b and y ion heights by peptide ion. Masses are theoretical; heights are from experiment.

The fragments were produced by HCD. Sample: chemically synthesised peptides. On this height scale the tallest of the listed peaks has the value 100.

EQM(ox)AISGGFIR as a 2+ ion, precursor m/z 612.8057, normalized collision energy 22
175.1190|5% [y1]
258.1085|8% [b2]
288.2030|4% [y2]
375.2189|1% [y7^2]
405.1439|3% [b3]
435.2714|2% [y3]
476.1810|4% [b4]
484.2551|14% [y9^2]
492.2929|4% [y4]
548.2844|2% [y10^2]
549.3143|24% [y5]
589.2650|6% [b5]
636.3464|100% [y6]
676.2971|1% [b6]
733.3185|1% [b7]
749.4304|19% [y7]
790.3400|1% [b8]
820.4676|15% [y8]
937.4084|1% [b9]
967.5030|10% [y9]
1050.4924|1% [b10]

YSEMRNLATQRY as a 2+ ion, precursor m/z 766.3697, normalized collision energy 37
182.0812|4% [y1]
251.1026|7% [b2]
338.1823|4% [y2]
380.1452|7% [b3]
466.2408|4% [y3]
567.2885|6% [y4]
576.8008|15% [y9^2]
638.3256|12% [y5]
667.2868|8% [b5]
675.8328|12% [b11^2]
684.8381|100% [y11^2]
751.4097|6% [y6]
781.3298|5% [b6]
865.4526|16% [y7]
894.4138|7% [b7]
965.4509|11% [b8]
1066.4987|7% [b9]
1194.5571|5% [b10]

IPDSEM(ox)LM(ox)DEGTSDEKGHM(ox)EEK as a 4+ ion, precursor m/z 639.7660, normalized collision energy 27
147.1128|5% [y1]
211.1441|4% [b2]
276.1554|5% [y2]
502.2293|16% [y8^2]
536.5545|3% [y14^3]
542.2457|10% [b5]
552.2334|5% [y4]
603.2588|28% [y10^2]
623.2610|4% [y16^3]
653.7827|10% [y11^2]
682.2933|100% [y12^2]
689.2811|57% [b6]
689.2923|57% [y5]
746.3138|11% [y6]
746.8146|28% [y13^2]
802.3651|46% [b7]
804.3281|82% [y14^2]
814.9909|29% [y21^3]
877.8458|27% [y15^2]
934.3823|10% [b17^2]
934.3879|10% [y16^2]
949.4005|6% [b8]
1003.4513|4% [y8]
1064.4275|11% [b9]

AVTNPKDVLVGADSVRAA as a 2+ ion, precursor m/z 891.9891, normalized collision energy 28
171.1128|12% [b2]
272.1605|10% [b3]
317.1932|4% [y3]
386.2034|8% [b4]
503.2936|33% [y5]
611.3511|4% [b6]
618.3206|10% [y6]
650.8646|6% [y13^2]
689.3577|10% [y7]
699.3910|83% [y14^2]
726.3781|74% [b7]
746.3792|66% [y8]
756.4125|31% [y15^2]
806.9363|61% [y16^2]
811.9467|14% [b16^2]
825.4465|100% [b8]
845.4476|43% [y9]
847.4652|14% [b17^2]
856.4705|8% [y17^2]
938.5306|11% [b9]
958.5316|50% [y10]
1037.5990|18% [b10]
1057.6000|24% [y11]
1172.6270|39% [y12]
1280.6844|9% [b13]
1300.7219|10% [y13]
1397.7747|44% [y14]

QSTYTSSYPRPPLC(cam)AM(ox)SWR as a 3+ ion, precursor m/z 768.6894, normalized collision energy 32
175.1190|42% [y1]
216.0979|45% [b2]
317.1456|15% [b3]
361.1983|12% [y2]
567.2651|17% [y9^2]
693.8421|65% [y11^2]
739.8674|14% [b13^2]
775.3738|31% [y12^2]
818.8898|36% [y13^2]
855.4012|11% [b15^2]
862.4058|100% [y14^2]
912.9296|83% [y15^2]
994.4613|49% [y16^2]
1036.4703|13% [y8]
1044.9851|22% [y17^2]
1088.5011|14% [y18^2]
1133.5231|21% [y9]

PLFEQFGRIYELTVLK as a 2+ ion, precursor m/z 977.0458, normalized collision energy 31
147.1128|27% [y1]
211.1441|27% [b2]
260.1969|43% [y2]
358.2125|12% [b3]
359.2653|16% [y3]
460.3130|15% [y4]
487.2551|10% [b4]
488.2560|7% [b8^2]
544.7980|15% [b9^2]
573.3970|10% [y5]
615.3137|6% [b5]
626.3297|12% [b10^2]
690.8510|100% [b11^2]
702.4396|3% [y6]
733.9219|5% [y12^2]
747.3930|51% [b12^2]
762.3821|7% [b6]
797.9169|32% [b13^2]
847.4510|5% [b14^2]
865.5029|3% [y7]
871.9774|12% [y14^2]
928.5195|6% [y15^2]
975.5047|10% [b8]
1088.5887|12% [b9]
1191.7096|5% [y10]
1251.6521|12% [b10]
1338.7780|8% [y11]
1380.6947|34% [b11]
1466.8365|6% [y12]
1493.7787|15% [b12]
1594.8264|25% [b13]
1595.8792|8% [y13]
1693.8948|30% [b14]
1742.9476|6% [y14]
1806.9789|14% [b15]

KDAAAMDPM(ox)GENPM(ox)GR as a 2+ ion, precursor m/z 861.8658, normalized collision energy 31
244.1292|24% [b2]
315.1663|8% [b3]
386.2034|8% [b4]
457.2405|11% [b5]
476.2286|8% [y4]
588.2810|10% [b6]
590.2715|8% [y5]
703.3079|100% [b7]
1020.4237|73% [y9]
1135.4507|13% [y10]

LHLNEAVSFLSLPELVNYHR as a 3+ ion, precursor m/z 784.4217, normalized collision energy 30
175.1190|6% [y1]
251.1503|12% [b2]
312.1779|3% [y2]
364.2343|5% [b3]
389.2163|2% [b7^2]
401.2219|1% [y6^2]
432.7323|3% [b8^2]
475.2412|3% [y3]
478.2773|2% [b4]
506.2665|4% [b9^2]
514.2696|48% [y8^2]
562.8086|3% [b10^2]
570.8116|3% [y9^2]
589.2841|9% [y4]
606.3246|5% [b11^2]
607.3198|5% [b5]
614.3276|2% [y10^2]
678.3569|8% [b6]
688.3525|10% [y5]
775.9143|1% [b14^2]
777.4254|14% [b7]
801.4366|11% [y6]
864.4574|11% [b8]
930.4792|6% [y7]
994.5154|5% [y17^2]
1011.5258|14% [b9]
1027.5320|100% [y8]
1051.0575|3% [y18^2]
1124.6099|6% [b10]
1140.6160|4% [y9]
1211.6418|7% [b11]
1227.6481|13% [y10]
1324.7260|3% [b12]
1340.7321|3% [y11]
1574.8325|2% [y13]